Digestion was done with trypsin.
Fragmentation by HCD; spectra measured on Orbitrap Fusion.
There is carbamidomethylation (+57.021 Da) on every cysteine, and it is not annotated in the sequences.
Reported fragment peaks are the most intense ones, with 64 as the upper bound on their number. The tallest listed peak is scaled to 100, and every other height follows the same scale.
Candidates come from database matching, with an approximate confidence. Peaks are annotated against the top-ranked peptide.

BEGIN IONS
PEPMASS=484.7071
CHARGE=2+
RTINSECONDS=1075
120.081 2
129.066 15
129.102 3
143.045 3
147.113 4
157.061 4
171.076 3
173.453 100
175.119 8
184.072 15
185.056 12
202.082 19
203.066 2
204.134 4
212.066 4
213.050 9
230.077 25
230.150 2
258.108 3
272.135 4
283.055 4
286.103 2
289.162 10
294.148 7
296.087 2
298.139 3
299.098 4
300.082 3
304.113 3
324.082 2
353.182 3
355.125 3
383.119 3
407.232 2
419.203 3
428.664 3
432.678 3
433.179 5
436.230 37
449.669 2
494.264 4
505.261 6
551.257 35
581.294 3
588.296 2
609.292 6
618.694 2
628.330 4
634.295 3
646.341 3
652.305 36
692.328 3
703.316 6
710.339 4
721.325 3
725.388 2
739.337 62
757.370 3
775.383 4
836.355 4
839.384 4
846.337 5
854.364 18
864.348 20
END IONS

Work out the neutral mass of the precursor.
The neutral mass is 967.400 Da, from (m/z − 1.00728) × 2.

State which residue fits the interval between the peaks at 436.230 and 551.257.
A residue mass of 115.027, that of aspartate (D), matches the observed gap of 115.027.

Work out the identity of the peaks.
175.12 = y1, 289.16 = y2, 436.23 = y3, 551.26 = y4, 652.31 = y5, 739.34 = y6, 854.36 = y7, 230.08 = b2, 272.14 = y2-NH3, 419.20 = y3-NH3, 634.30 = y5-H2O, 721.33 = y6-H2O, 836.36 = y7-H2O, 212.07 = b2-H2O, 213.05 = b2-NH3, 299.10 = b3-H2O, 300.08 = b3-NH3, 202.08 = a2, 185.06 = DS-H2O internal, 203.07 = DS internal, 286.10 = DST-H2O internal, 304.11 = DST internal, 120.08 = immonium F

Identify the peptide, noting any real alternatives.
1) NDSTDFNR	confident, 99%

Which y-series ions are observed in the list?
y1, y2, y3, y4, y5, y6 and y7.